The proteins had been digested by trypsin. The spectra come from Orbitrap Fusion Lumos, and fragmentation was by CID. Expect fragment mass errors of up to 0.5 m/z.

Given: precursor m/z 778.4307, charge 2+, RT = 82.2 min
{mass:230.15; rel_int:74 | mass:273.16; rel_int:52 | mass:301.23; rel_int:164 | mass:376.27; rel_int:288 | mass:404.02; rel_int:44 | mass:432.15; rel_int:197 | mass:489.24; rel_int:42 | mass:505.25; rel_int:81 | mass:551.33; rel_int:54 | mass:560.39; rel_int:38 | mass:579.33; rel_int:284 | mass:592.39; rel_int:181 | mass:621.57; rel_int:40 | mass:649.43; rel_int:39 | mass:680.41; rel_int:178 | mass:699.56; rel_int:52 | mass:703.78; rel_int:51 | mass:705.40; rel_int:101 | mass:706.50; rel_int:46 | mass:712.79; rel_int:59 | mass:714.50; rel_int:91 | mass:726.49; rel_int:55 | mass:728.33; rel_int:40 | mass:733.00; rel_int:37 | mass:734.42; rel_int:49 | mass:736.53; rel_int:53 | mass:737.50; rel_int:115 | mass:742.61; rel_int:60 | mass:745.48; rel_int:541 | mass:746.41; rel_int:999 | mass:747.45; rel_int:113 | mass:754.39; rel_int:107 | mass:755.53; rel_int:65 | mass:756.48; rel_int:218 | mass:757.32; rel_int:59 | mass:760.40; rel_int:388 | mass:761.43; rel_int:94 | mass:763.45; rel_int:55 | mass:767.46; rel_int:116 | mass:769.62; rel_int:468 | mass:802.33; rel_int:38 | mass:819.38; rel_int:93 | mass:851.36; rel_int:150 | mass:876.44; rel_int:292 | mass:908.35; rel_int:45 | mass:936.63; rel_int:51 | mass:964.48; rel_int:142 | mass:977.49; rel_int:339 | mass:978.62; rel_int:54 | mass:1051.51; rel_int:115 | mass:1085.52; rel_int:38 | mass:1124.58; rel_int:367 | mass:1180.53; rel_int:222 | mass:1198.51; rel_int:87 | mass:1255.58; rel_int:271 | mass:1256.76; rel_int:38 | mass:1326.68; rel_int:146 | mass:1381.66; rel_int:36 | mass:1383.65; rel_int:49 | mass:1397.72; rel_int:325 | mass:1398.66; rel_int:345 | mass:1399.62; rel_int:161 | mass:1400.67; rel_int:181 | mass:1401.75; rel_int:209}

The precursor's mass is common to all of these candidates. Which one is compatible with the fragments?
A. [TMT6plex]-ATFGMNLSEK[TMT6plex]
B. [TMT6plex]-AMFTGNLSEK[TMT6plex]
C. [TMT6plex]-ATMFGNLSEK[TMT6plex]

Answer: B

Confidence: 0.99
Peak identities: a1 (273.16) | b1 (301.23) | y1 (376.27) | b2 (432.15) | y7^2+ (489.24) | y2 (505.25) | a3 (551.33) | b3 (579.33) | y3 (592.39) | b4 (680.41) | y4 (705.40) | y4 iso1 (706.50) | b5 (737.50) | precursor-H2O^2+ (769.62) | y5-NH3 (802.33) | y5 (819.38) | b6 (851.36) | y6 (876.44) | b7 (964.48) | y7 (977.49) | y7 iso1 (978.62) | b8 (1051.51) | y8 (1124.58) | b9 (1180.53) | y9 (1255.58) | y9 iso1 (1256.76)